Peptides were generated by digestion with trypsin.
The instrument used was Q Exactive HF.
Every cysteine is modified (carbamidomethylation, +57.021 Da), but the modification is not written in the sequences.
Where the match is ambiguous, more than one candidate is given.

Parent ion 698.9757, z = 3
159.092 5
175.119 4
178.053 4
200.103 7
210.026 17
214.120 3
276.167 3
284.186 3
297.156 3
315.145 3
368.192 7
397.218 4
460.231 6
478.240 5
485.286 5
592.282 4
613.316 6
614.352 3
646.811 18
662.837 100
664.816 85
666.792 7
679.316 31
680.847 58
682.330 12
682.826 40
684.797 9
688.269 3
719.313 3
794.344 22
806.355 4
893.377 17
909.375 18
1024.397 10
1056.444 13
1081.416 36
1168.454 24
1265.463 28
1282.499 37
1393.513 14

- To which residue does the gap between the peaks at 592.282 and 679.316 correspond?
  Taking the difference yields 87.034, in agreement with serine (S), residue mass 87.032.

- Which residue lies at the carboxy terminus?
  Arginine (R)

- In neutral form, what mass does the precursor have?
  2093.905 Da, from (m/z − 1.00728) × 3.

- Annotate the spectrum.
  175.119: y1
276.167: y2
478.240: y3
592.282: y4
679.316: y5
794.344: y6
909.375: y7
1024.397: y8
1081.416: y9
1168.454: y10
1282.499: y11
200.103: b3
460.231: y3-H2O
1265.463: y11-NH3
1393.513: y12-NH3
159.092: immonium W

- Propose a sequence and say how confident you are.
    GAAISVWQNSGDDDSNW(+15.99)TR (fairly high, 90%)

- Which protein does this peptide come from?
  Glycoside hydrolase (CHLRE_03g171050v5, A0A2K3DX29), residues 26 to 44.